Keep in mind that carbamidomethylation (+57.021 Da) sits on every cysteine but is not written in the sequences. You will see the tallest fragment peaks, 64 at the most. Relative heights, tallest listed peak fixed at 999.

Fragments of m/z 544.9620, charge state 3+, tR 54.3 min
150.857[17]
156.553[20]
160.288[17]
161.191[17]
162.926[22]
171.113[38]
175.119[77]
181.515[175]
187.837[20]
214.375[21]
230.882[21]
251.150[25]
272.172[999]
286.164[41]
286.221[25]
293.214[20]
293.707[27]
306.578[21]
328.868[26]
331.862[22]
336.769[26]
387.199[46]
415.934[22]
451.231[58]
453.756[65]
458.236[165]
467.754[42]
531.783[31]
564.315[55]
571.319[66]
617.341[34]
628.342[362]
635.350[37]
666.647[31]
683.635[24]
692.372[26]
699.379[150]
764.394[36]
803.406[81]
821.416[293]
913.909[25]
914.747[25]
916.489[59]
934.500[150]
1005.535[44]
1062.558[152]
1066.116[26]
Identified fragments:
* 175.119 = y1+
* 272.172 = y2+
* 387.199 = y3+
* 458.236 = y4+
* 571.319 = y5+
* 286.164 = y5++
* 628.342 = y6+
* 699.379 = y7+
* 451.231 = b4+
* 564.315 = b5+
* 635.350 = b6+
* 764.394 = b7+
* 821.416 = b8+
* 934.500 = b9+
* 467.754 = b9++
* 1005.535 = b10+
* 1062.558 = b11+
* 531.783 = b11++
* 617.341 = b6-H2O+
* 803.406 = b8-H2O+
* 916.489 = b9-H2O+
* 171.113 = internal GL
* 251.150 = internal LH
Rank 1: EALHLAEGLAGLADPR
Conf.: almost certain, 99%
Other candidates: none
Molecular formula: C71H117N21O23 | Calculated monoisotopic mass: 1631.8631 Da | Precursor error: +0.6 ppm | Intensity explained: 80% | Bonds covered: 12 of 15 | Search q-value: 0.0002 | Source protein: Uncharacterized protein (CHLRE_01g001100v5, A0A2K3E4N7) | Location: 399-414 | Organism: Chlamydomonas reinhardtii | Observed mass: 1631.864 Da | Order not fixed by the main ion series: E1-H4

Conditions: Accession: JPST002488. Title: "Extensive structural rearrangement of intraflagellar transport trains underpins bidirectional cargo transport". The sample derives from Chlamydomonas reinhardtii. The study determines the structure of retrograde intraflagellar transport trains in Chlamydomonas cilia using cryo-electron tomography and in situ cross-linking mass spectrometry. Cilia from a temperature-sensitive dynein-2 mutant, shifted to the restrictive temperature to enrich retrograde trains, were cross-linked with DSSO during deciliation. Size-exclusion fractions of the digest were analysed by LC-MS in two independent preparations. Conditions of this sample: strain: CC-4422 (dhc1b-3, mt+); genotype: dhc1b-3 temperature-sensitive dynein-2 heavy chain mutant; material: cilia; treatment: 34 °C for 10 hours, in situ DSSO cross-linking; medium: Tris-acetate-phosphate (TAP); extract: DSSO cross-linked peptides, size exclusion chromatography fraction; fraction: SEC C4. Proteolysis: trypsin. Spectra were acquired on Orbitrap Eclipse.